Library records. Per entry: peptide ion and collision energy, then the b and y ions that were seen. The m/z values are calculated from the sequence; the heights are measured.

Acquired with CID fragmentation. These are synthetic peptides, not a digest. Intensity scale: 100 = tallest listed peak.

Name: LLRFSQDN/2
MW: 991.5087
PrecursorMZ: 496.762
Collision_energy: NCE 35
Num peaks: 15
227.175 22 b(2)
248.088 30 y(2)
373.221 15 b(6)^2
376.146 19 y(3)
383.277 96 b(3)
430.735 100 b(7)^2
440.220 15 y(7)^2
463.178 22 y(4)
530.345 22 b(4)
610.247 44 y(5)
617.377 26 b(5)
745.436 70 b(6)
766.348 48 y(6)
860.462 67 b(7)
879.432 7 y(7)

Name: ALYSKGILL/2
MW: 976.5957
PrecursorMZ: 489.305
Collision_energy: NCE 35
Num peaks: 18
185.128 22 b(2)
245.186 28 y(2)
315.713 3 y(6)^2
348.192 9 b(3)
358.270 66 y(3)
367.216 5 b(7)^2
397.245 23 y(7)^2
415.292 9 y(4)
423.758 40 b(8)^2
435.224 4 b(4)
453.787 4 y(8)^2
543.386 4 y(5)
563.319 4 b(5)
620.340 2 b(6)
630.419 22 y(6)
733.424 28 b(7)
793.482 100 y(7)
846.508 33 b(8)

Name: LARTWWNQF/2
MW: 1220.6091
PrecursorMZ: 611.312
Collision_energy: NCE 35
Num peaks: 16
294.145 7 y(2)
341.230 12 b(3)
408.188 16 y(3)
442.277 7 b(4)
464.743 6 b(7)^2
519.251 17 y(7)^2
528.772 100 b(8)^2
554.770 2 y(8)^2
594.267 34 y(4)
628.357 22 b(5)
780.346 3 y(5)
814.436 39 b(6)
881.394 10 y(6)
928.479 20 b(7)
1037.495 3 y(7)
1056.537 6 b(8)

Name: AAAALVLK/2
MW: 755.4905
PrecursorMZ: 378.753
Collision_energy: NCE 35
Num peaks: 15
143.081 29 b(2)
147.113 2 y(1)
214.119 6 b(3)
260.197 2 y(2)
285.156 4 b(4)
307.715 6 y(6)^2
343.234 5 y(7)^2
359.265 5 y(3)
398.240 3 b(5)
472.349 6 y(4)
497.308 3 b(6)
543.386 13 y(5)
610.392 4 b(7)
614.424 100 y(6)
685.461 3 y(7)

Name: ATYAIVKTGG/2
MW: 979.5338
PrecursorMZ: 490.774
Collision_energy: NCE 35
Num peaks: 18
173.092 5 b(2)
234.108 9 y(3)
336.155 12 b(3)
362.203 37 y(4)
374.224 3 b(7)^2
404.732 70 y(8)^2
407.193 48 b(4)
424.747 2 b(8)^2
453.258 9 b(9)^2
455.256 5 y(9)^2
461.272 100 y(5)
520.277 46 b(5)
574.356 72 y(6)
619.345 28 b(6)
645.393 35 y(7)
747.440 10 b(7)
808.456 30 y(8)
848.488 8 b(8)

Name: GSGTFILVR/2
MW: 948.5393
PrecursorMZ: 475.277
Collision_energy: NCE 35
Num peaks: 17
145.061 2 b(2)
175.119 13 y(1)
274.187 19 y(2)
303.130 13 b(4)
324.216 1 y(5)^2
374.739 5 y(6)^2
387.271 100 y(3)
403.250 10 y(7)^2
446.766 13 y(8)^2
450.198 26 b(5)
500.355 77 y(4)
563.282 30 b(6)
647.424 36 y(5)
676.366 5 b(7)
748.472 5 y(6)
775.435 10 b(8)
805.493 9 y(7)

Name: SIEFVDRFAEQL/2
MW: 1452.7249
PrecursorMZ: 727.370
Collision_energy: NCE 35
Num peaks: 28
260.160 10 y(2)
330.166 7 b(3)
382.208 1 y(6)^2
389.203 11 y(3)
439.722 3 y(7)^2
460.240 8 y(4)
477.234 8 b(4)
489.256 3 y(8)^2
497.753 9 b(8)^2
533.272 8 b(9)^2
562.790 4 y(9)^2
576.303 10 b(5)
597.793 28 b(10)^2
607.309 15 y(5)
627.312 22 y(10)^2
661.822 100 b(11)^2
683.854 88 y(11)^2
691.330 28 b(6)
763.410 7 y(6)
847.431 26 b(7)
878.437 24 y(7)
977.505 13 y(8)
994.499 31 b(8)
1065.536 76 b(9)
1124.573 26 y(9)
1194.579 66 b(10)
1253.616 6 y(10)
1322.638 2 b(11)